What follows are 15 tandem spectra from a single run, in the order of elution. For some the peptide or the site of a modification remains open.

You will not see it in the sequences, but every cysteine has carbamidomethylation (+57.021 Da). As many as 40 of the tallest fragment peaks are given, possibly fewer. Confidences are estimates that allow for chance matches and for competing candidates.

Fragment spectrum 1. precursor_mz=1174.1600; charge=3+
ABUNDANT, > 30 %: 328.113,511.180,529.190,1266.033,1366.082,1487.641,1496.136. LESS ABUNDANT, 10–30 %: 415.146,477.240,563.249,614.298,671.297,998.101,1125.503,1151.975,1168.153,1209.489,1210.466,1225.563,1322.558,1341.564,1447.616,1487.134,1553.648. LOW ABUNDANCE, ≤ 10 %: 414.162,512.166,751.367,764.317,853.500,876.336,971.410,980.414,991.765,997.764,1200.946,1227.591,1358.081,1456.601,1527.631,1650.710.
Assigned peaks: b3 = 328.11; internal PDSN = 414.16; b4 = 415.15; y4 = 477.24; b5-H2O = 511.18; b5-NH3 = 512.17; b5 = 529.19; y10++ = 563.25; y5 = 614.30; y12++ = 671.30; y6 = 751.37; y14++ = 764.32; b8 = 876.34; b9-H2O = 971.41; y10 = 1125.50; y21++ = 1151.98; precursor-NH3+++ = 1168.15; y22++ = 1209.49; y23++ = 1266.03; y24++ = 1322.56; y12 = 1341.56; y25++ = 1366.08; y26++ = 1447.62; y13 = 1456.60; y27-H2O++ = 1487.13; y27-NH3++ = 1487.64; y27++ = 1496.14; y14 = 1527.63
Likeliest peptide: DPDSNPYSLLDNTESDQTADTDASESHHSTNR isolated at M+1
Certainty: very likely

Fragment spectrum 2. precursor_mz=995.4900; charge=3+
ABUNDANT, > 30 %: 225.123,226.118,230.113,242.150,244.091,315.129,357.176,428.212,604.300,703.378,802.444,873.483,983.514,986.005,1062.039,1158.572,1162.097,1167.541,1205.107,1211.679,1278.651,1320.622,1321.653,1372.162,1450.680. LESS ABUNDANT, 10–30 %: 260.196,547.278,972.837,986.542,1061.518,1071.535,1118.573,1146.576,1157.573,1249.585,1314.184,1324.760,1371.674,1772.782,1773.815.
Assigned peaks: b2-NH3 = 225.12; internal PQ = 226.12; b2 = 242.15; internal QD = 244.09; internal QDA = 315.13; b3 = 357.18; b4 = 428.21; y6 = 547.28; y7 = 604.30; y8 = 703.38; y9 = 802.44; y10 = 873.48; y21++ = 1062.04; y22++ = 1118.57; y23++ = 1162.10; y13 = 1211.68; y14 = 1324.76; y27++ = 1372.16; b16 = 1773.82
Likeliest peptide: LQDAFSSIGQ[+0.9840]SCHLDLPQIAVVGGQSAGK
Certainty: very likely

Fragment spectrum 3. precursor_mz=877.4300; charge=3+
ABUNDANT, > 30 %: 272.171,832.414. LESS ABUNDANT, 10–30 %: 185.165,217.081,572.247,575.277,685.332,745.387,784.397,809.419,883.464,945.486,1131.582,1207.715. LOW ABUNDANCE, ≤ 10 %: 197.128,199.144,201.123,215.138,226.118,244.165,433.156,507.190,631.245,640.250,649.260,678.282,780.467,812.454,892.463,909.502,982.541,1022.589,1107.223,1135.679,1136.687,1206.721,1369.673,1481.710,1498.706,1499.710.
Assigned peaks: internal LT-H2O = 197.13; internal VV = 199.14; internal LS = 201.12; internal LT = 215.14; internal DT = 217.08; y2 = 272.17; b5 = 572.25; y5 = 575.28; b6 = 685.33; y7 = 745.39; b7 = 784.40; y8 = 832.41; b8 = 883.46; y9 = 945.49; b9 = 982.54; y10 = 1131.58; b14-H2O = 1481.71; b14 = 1499.71
Likeliest peptide: SHEFALVVVN[+0.9840]DDTAWLSGLTSDPR
Certainty: very likely
Competing matches: SHEFALVVVNDDTAWLSGLTSDPR isolated at M+1 (long shot)
A deamidated peptide is hard to tell from a heavier isotope of the unmodified one.

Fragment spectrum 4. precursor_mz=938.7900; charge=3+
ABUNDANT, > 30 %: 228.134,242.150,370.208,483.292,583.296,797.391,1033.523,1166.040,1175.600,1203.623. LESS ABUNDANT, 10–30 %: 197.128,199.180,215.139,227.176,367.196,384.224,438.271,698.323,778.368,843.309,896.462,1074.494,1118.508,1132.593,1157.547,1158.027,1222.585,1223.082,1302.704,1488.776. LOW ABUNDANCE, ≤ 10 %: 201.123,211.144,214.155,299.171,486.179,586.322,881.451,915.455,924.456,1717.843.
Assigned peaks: internal LP = 211.14; a3 = 214.16; internal VQ = 228.13; b3 = 242.15; internal AVQ = 299.17; b4 = 370.21; internal VQLP = 438.27; b5 = 483.29; internal PSGED = 486.18; y4 = 583.30; y5 = 698.32; y6 = 797.39; y7 = 896.46; y8 = 1033.52; y9 = 1132.59; y20++ = 1166.04; y10 = 1203.62; y21++ = 1222.59; y21++ isotope = 1223.08; y11 = 1302.70; y12 = 1488.78; y14 = 1717.84
Likeliest peptide: AAVQLPSGEDQNDWVAVHVVDFFNR isolated at M+1
Certainty: likely
Competing matches: AAVQLPSGEDQ[+0.9840]NDWVAVHVVDFFNR (long shot)
A deamidated peptide is hard to tell from a heavier isotope of the unmodified one.

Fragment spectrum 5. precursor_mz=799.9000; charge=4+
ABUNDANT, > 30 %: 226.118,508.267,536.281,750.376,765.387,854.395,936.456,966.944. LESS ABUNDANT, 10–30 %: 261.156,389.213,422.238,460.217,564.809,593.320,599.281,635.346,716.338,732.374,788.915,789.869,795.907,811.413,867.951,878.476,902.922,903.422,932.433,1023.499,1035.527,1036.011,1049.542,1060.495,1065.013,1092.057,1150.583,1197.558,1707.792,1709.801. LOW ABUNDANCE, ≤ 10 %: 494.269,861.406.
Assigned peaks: internal PQ = 226.12; y2 = 261.16; y4 = 389.21; y8-NH3++ = 460.22; y5 = 536.28; y6 = 635.35; b12++ = 716.34; y7-H2O = 732.37; y7 = 750.38; b13++ = 789.87; b14++ = 854.40; b15++ = 902.92; b15++ isotope = 903.42; y8 = 936.46; b16++ = 966.94; b17++ = 1023.50; y9 = 1049.54; b18-H2O++ = 1065.01; y10 = 1150.58; b14 = 1707.79
Likeliest peptide: TDVGITHQHWQQFEPQLTLWDVFGANK isolated at M+1
Certainty: very likely

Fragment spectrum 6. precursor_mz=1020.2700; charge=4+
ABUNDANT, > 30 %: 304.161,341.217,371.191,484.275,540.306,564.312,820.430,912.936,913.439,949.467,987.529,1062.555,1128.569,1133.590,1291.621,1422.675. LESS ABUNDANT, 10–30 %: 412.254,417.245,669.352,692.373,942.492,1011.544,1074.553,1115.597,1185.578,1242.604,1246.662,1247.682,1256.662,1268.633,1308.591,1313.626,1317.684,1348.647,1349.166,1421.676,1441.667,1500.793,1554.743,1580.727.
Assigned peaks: y2 = 304.16; b4 = 341.22; internal IQE = 371.19; b5 = 412.25; y3 = 417.25; internal IQEL = 484.28; b6 = 540.31; y4 = 564.31; b7 = 669.35; y5 = 692.37; y6 = 820.43; y7 = 949.47; b10 = 1011.54; y8 = 1062.56; y9-H2O = 1115.60; y9 = 1133.59; y20++ = 1185.58; y21++ = 1242.60; y10 = 1246.66; b12 = 1268.63; y23++ = 1313.63; y24++ = 1349.17
Likeliest peptide: GIVAAQETQIQELAAANQESSHVQQ[+0.9840]QALALEQQFLER
Certainty: long shot
Competing matches: GIVAAQETQIQELAAANQ[+0.9840]ESSHVQQQALALEQQFLER (long shot); GIVAAQETQIQELAAANQESSHVQQQ[+0.9840]ALALEQQFLER (long shot); GIVAAQETQIQELAAANQESSHVQ[+0.9840]QQALALEQQFLER (long shot)
The doubt is over which residue is modified.

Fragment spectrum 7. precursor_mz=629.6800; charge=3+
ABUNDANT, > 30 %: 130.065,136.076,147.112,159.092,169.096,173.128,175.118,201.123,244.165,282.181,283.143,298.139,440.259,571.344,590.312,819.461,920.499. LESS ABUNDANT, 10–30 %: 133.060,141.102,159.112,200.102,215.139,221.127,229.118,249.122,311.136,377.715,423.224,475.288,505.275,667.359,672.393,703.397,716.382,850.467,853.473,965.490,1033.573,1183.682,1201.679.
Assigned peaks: y1 = 147.11; imm. W = 159.09; a2 = 159.11; b2-H2O = 169.10; b3-H2O = 282.18; y5 = 571.34; y6 = 672.39; y7 = 819.46; y8 = 920.50; y9 = 1033.57; y11-H2O = 1183.68; y11 = 1201.68
Likeliest peptide: VSIAQ[+0.9840]WPALTFTPLVDK
Certainty: likely
Competing matches: VSIAQWPALTFTPLVDK isolated at M+1 (long shot)
A deamidated peptide is hard to tell from a heavier isotope of the unmodified one.
Probable second peptide in the scan: FYPAEWQDFLDSLQK [z=3] - b2 = 311.14; y4 = 475.29; y5 = 590.31; y6 = 703.40; y7 = 850.47; y8 = 965.49

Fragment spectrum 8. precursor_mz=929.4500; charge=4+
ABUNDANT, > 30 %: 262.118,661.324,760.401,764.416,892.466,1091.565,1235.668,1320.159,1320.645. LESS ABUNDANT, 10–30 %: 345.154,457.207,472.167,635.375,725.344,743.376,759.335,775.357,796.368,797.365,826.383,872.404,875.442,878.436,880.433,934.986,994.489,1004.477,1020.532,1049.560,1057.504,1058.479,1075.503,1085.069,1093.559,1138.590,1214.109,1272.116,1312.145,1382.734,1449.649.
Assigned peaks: b2 = 262.12; b3-H2O = 345.15; internal PDGSD = 472.17; y5 = 635.38; b6 = 661.32; b7-NH3 = 743.38; b7 = 760.40; y6 = 764.42; b8-NH3 = 872.40; y7-NH3 = 875.44; y7 = 892.47; b9 = 1004.48; y8 = 1020.53; y18++ = 1049.56; b10-H2O = 1057.50; b10-NH3 = 1058.48; b10 = 1075.50; y19++ = 1085.07; y9 = 1091.57; y23++ = 1272.12; y24-NH3++ = 1312.15; y24++ = 1320.65
Likeliest peptide: NFTQGLVEDAPDGSDASQLLHQ[+0.9840]AEVAQQEFLEVK
Certainty: toss-up
Competing matches: NFTQGLVEDAPDGSDASQ[+0.9840]LLHQAEVAQQEFLEVK (toss-up)
The doubt is over which residue is modified.

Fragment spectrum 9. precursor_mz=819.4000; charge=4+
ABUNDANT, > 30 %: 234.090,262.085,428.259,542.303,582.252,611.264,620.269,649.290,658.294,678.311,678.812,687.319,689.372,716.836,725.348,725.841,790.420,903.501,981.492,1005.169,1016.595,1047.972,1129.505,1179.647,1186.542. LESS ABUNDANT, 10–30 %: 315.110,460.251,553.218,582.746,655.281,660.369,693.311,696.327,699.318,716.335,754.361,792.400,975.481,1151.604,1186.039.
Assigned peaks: a2 = 234.09; b2 = 262.09; b3-H2O = 315.11; y4 = 428.26; y5 = 542.30; y6 = 689.37; y7 = 790.42; y8 = 903.50; y9 = 1016.60; b19++ = 1047.97; b20++ = 1129.51; y10 = 1179.65; b21++ = 1186.04; b21++ isotope = 1186.54
Likeliest peptide: CTASEETDHSDLLGTLHNLYLITFNPVGR isolated at M+1
Certainty: very likely

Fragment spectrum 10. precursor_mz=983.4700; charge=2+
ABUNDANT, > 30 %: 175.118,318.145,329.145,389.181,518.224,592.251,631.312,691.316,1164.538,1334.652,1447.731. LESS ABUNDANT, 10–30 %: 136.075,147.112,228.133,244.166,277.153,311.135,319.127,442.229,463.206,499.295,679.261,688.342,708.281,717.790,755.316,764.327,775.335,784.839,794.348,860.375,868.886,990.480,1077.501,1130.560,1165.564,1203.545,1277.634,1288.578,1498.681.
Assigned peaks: y1 = 175.12; y3 = 463.21; y4 = 592.25; y5 = 691.32; y7 = 990.48; y8 = 1077.50; y9 = 1164.54; y10 = 1277.63; y11 = 1334.65; y12 = 1447.73
Likeliest peptide: [+43.0058]-AGFAELGLSSWLVEQCR
Certainty: very likely

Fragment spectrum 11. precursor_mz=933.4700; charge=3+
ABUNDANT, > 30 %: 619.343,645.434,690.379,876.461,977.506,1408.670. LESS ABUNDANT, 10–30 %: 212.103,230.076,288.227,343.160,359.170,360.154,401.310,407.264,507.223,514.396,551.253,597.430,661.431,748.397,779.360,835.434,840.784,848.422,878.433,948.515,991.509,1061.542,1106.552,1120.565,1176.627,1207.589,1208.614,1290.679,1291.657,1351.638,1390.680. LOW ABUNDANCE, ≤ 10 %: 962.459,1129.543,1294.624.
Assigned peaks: internal TWA = 359.17; internal PFD = 360.15; y3 = 407.26; internal PFDF = 507.22; y5 = 619.34; y6 = 690.38; b7 = 835.43; y7 = 876.46; b8 = 948.52; y8 = 977.51; y9 = 1106.55; b10 = 1176.63; y10 = 1207.59; b11 = 1291.66; y11 = 1294.62; y12 = 1351.64; y13 = 1408.67
Likeliest peptide: SLKPFDFILDN[+0.9840]VGGSTETWAPDFLK
Certainty: very likely
Competing matches: SLKPFDFILDNVGGSTETWAPDFLK isolated at M+1 (long shot)
A deamidated peptide is hard to tell from a heavier isotope of the unmodified one.

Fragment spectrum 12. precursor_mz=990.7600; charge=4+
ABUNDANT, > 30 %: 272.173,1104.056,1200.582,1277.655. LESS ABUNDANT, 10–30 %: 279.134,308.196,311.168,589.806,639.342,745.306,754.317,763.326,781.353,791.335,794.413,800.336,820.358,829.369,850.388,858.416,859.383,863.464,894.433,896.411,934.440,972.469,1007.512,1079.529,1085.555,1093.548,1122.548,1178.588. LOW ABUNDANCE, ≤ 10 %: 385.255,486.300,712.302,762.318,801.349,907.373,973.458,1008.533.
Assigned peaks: y2 = 272.17; internal PPL = 308.20; b4 = 311.17; y3 = 385.26; y4 = 486.30; y7 = 858.42; b9 = 863.46; y8 = 972.47; b11 = 1079.53; y9 = 1085.56; y19++ = 1104.06; b12 = 1178.59; y10 = 1200.58; b13 = 1277.66
Likeliest peptide: GPVGNEPLVTDVVLQSFPPLPSCEILDINDEQTLPR isolated at M+1
Certainty: very likely

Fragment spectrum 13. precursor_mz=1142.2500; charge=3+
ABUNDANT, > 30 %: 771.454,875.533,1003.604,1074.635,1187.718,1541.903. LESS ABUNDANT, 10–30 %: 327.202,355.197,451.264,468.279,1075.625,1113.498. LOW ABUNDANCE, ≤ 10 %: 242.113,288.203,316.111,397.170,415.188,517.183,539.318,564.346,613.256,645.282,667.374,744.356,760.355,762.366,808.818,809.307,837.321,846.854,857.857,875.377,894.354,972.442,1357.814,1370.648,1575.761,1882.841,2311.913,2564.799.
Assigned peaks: internal PSG = 242.11; y2 = 288.20; b3 = 316.11; internal PSGI = 355.20; b4-H2O = 397.17; b4 = 415.19; y3 = 451.26; internal PSGIL = 468.28; internal PSGILA = 539.32; y4 = 564.35; b7-H2O = 744.36; b7 = 762.37; y14++ = 771.45; y7 = 875.53; y8 = 1003.60; y9 = 1074.64; y10 = 1187.72; y12 = 1357.81; y14 = 1541.90; b18 = 1882.84
Likeliest peptide: EEGVSFLINTFEGGGCGQPSGILAQPTLLYLR isolated at M+1
Certainty: very likely

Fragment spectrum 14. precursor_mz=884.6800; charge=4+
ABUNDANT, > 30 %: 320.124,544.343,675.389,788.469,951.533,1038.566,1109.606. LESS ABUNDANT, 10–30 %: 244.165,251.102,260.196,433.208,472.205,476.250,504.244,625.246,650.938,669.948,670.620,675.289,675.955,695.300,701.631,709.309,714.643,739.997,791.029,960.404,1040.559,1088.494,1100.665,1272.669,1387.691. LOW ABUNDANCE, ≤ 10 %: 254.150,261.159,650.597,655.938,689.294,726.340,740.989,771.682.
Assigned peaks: internal SY = 251.10; y2 = 260.20; internal FL = 261.16; b3 = 320.12; b4 = 433.21; a5 = 476.25; b5 = 504.24; y5 = 544.34; y6 = 675.39; y7 = 788.47; y8 = 951.53; y9 = 1038.57; y10 = 1109.61; y11 = 1272.67; y12 = 1387.69
Likeliest peptide: GDFLASLEN[+0.9840]DIKPAFGTNQEDYASYIMNGIIK
Certainty: long shot
Competing matches: GDFLASLENDIKPAFGTN[+0.9840]QEDYASYIMNGIIK (long shot); GDFLASLENDIKPAFGTNQ[+0.9840]EDYASYIMNGIIK (long shot); GDFLASLENDIKPAFGTNQEDYASYIMNGIIK isolated at M+1 (long shot)

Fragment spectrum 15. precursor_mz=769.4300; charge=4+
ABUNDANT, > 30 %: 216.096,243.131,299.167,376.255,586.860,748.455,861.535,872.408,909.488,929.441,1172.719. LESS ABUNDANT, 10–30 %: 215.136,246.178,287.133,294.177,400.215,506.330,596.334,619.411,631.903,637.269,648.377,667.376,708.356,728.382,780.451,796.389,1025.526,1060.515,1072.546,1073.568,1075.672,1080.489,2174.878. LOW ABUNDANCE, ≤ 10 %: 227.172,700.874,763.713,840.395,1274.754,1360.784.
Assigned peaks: internal TL = 215.14; internal NT = 216.10; internal LI = 227.17; internal LE = 243.13; y2 = 246.18; internal NTA = 287.13; b3 = 299.17; internal INTA = 400.22; y4 = 506.33; y10++ = 586.86; b6 = 596.33; y5 = 619.41; b7 = 667.38; y6 = 748.46; b8 = 780.45; y7 = 861.54; b9 = 909.49; b10 = 1072.55; y9 = 1075.67; y10 = 1172.72; y12 = 1360.78
Likeliest peptide: IGQPSIALEYINTAIESTPTLIELFLVK isolated at M+1
Certainty: toss-up
Competing matches: IGQPSIALEYIN[+0.9840]TAIESTPTLIELFLVK (long shot)
A deamidated peptide is hard to tell from a heavier isotope of the unmodified one.

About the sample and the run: Sample origin: Homo sapiens. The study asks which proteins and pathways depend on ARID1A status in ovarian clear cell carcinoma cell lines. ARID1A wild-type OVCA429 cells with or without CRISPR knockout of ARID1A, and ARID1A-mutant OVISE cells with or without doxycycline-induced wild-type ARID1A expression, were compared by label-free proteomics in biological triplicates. The peptides come from proteins digested with trypsin. Precursors were fragmented using HCD.